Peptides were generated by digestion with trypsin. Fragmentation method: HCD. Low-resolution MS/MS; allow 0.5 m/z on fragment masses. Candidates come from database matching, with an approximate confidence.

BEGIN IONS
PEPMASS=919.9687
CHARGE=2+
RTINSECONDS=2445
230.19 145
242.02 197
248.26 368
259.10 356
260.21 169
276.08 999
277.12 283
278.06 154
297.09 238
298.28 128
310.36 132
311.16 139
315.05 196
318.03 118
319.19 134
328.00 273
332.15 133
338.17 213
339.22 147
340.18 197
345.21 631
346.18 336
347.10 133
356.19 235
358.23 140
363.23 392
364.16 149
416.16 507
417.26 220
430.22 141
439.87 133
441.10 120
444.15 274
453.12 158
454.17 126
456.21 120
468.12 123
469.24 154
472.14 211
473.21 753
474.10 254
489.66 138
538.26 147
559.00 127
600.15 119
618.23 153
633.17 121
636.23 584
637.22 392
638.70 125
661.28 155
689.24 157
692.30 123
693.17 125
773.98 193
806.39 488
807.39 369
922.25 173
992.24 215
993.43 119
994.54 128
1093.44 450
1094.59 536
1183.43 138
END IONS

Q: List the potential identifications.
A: FQSVNGLTADGIYGPATK - 99%

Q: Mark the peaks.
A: {"276.08": "b2", "473.21": "y5", "636.23": "y6", "416.16": "y4", "806.39": "y8", "1093.44": "y11", "363.23": "b3", "248.26": "y2 or a2", "259.10": "b2-NH3", "444.15": "b4-H2O", "474.10": "y5 13C", "618.23": "y6-H2O", "319.19": "y3", "633.17": "b6", "456.21": "y5-NH3"}

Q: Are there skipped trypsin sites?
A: None present.

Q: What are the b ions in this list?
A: b2, b3 and b6.